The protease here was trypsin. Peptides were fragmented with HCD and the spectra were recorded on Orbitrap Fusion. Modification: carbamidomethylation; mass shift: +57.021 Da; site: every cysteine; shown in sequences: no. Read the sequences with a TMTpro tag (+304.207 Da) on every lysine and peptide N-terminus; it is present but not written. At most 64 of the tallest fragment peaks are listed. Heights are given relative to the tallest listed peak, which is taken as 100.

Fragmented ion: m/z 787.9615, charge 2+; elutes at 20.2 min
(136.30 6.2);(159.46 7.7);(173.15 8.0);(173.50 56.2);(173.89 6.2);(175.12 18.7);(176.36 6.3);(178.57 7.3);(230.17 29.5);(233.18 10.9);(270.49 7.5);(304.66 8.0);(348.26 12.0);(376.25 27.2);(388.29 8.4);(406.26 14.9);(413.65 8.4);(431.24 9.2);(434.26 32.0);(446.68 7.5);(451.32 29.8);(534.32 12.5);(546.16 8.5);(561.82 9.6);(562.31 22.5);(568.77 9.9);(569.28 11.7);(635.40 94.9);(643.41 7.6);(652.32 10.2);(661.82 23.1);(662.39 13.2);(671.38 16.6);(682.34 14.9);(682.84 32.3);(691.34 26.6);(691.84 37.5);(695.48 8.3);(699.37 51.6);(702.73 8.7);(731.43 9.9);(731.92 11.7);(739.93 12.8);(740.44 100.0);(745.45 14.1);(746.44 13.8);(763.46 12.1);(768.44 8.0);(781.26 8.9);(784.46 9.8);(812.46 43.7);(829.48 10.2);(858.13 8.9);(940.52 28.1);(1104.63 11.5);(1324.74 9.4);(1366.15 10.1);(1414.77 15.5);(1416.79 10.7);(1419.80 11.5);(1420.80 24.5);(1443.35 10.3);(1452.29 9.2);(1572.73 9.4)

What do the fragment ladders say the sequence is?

A precursor at m/z 787.9615 with charge 2+ means a neutral mass of 1573.908 Da.

Take water plus a proton (19.018) as the start and read the y series from the C-terminus:
y1 451.32: +432.30 = K(+304.21)
y3 635.40: +184.08 = a gap that may be P + S (this step gives no order)
y4 763.46: +128.06 = Q
From the final y ion to the whole peptide (MH+): 811.46 = a gap, left open

b ladder, read from the N-terminal end, beginning with a proton (1.007):
b1 434.26: +433.25 = E with the terminal +304.21
b2 562.31: +128.05 = Q
b3 699.37: +137.06 = H
b4 812.46: +113.09 = L/I
b5 940.52: +128.06 = Q
(MH+ - H2O) less the final b ion: 616.39 = a gap, left open

Result: EQHLQ(184.08 Da)K, incomplete where a mass is shown. Each L may be isoleucine.

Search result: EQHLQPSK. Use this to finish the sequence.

PS accounts for the 184.08 gap (calc. 184.085).
Peptide mass: 1573.907 Da (calculated).

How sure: 0.98
Ions assigned: 635.40 y(3); 699.37 b(3); 812.46 b(4); 434.26 b(1); 451.32 y(1); 940.52 b(5); 562.31 b(2); 671.38 a(3); 406.26 a(1); 745.45 y(4)-H2O; 746.44 y(4)-NH3; 534.32 a(2); 763.46 y(4); 784.46 a(4)